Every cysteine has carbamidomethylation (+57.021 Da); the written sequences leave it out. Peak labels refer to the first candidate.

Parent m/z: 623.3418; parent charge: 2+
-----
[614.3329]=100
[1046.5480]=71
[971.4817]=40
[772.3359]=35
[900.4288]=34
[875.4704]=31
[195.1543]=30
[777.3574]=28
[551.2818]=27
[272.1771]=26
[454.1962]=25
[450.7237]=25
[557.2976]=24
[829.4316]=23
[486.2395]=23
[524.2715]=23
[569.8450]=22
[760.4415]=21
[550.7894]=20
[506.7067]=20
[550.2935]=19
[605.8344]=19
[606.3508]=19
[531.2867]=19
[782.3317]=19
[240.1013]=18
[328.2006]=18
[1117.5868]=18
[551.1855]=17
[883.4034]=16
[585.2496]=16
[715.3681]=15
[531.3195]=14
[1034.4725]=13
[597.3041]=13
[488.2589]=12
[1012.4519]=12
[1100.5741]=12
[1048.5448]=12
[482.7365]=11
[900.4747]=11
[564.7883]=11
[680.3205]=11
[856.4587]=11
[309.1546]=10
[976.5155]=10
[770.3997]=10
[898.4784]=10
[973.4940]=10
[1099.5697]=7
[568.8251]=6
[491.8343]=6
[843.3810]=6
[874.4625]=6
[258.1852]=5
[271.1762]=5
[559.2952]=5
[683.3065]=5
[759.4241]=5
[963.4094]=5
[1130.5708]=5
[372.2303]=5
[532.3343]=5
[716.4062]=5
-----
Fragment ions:
mz,ion
531.3195,y5
759.4241,y7 +VE
874.4625,y8 +D
488.2589,y9 2+ +T
1046.5480,y10 +A
1117.5868,y11 +A
559.2952,y11 2+
271.1762,b3 +KAA
372.2303,b4 +T
715.3681,b7 +DVE
900.4288,b9 +NA
450.7237,b9 2+
971.4817,b10 +A
486.2395,b10 2+
1099.5697,b11 +K
550.2935,b11 2+
258.1852,y2-NH3
856.4587,y8-H2O
1100.5741,y11-NH3
550.7894,y11-NH3 2+
883.4034,b9-NH3
614.3329,p-H2O 2+
Putative peptide: KAATDVENAAKK, near certain
Share of listed intensity explained: 41%
Bonds covered: 9 of 11
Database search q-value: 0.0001
Observed mass: 1244.669 Da
Order taken from the database: V6-E7, N8-A9

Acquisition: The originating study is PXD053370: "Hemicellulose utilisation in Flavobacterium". The sample originates from Flavobacterium sp. F52. Digestion of the proteins employed trypsin. The spectra were recorded on Orbitrap Fusion.